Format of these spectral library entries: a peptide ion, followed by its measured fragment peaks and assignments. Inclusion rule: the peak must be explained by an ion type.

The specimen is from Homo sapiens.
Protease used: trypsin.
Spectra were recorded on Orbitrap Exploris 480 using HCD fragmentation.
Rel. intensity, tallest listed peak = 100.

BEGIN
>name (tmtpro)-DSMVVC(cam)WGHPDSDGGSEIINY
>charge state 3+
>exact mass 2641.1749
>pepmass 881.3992
Product m/z,I,assignment
110.071,100,immonium H
136.076,64,immonium Y
159.091,27,immonium W
182.081,30,y1
228.134,32,IN internal
279.097,49,y2-NH3
296.124,53,y2
305.214,54,intact tag
420.241,32,b1
638.314,56,b3
688.824,27,b9^2
737.382,76,b4
836.450,74,b5
987.424,33,b16-H2O^2
1060.950,46,b17^2
1239.582,47,b8
1376.641,32,b9
END
Reliability: very strong

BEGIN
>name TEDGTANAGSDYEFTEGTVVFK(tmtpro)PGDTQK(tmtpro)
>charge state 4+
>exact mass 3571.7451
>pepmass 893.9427
Product m/z,I,assignment
120.081,63,immonium F
136.076,30,immonium Y
203.102,17,a2
231.097,21,b2
231.113,10,FT-H2O internal
249.123,6,FT internal
270.108,10,PGD internal
288.119,6,TEG internal
293.113,7,YE internal
305.214,34,intact tag
371.156,8,PGDT internal
451.319,24,y1
475.267,15,y6^2
557.220,8,b6-H2O
579.378,10,y2
580.378,22,FK(tmtpro) internal
679.447,22,VFK(tmtpro) internal
680.422,21,y3
691.418,21,y7^2
742.301,6,b8-H2O
760.311,9,b8
764.952,28,y8^2
778.514,6,VVFK(tmtpro) internal
814.486,30,y9^2
852.474,8,y5
864.020,8,y10^2
931.516,6,y6-H2O
943.055,6,y12^2
949.527,100,y6
1019.391,8,b11
1311.498,6,b13
END
Reliability: very strong

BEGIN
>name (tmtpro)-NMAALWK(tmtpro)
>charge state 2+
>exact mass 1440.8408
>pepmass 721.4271
Product m/z,I,assignment
159.092,14,immonium W
305.214,54,intact tag
419.257,43,b1
451.320,100,y1
522.302,13,a2
550.298,27,b2
621.334,47,b3
637.399,38,y2
692.372,64,b4
750.484,16,y3
805.456,40,b5
821.521,11,y4
END
Reliability: very strong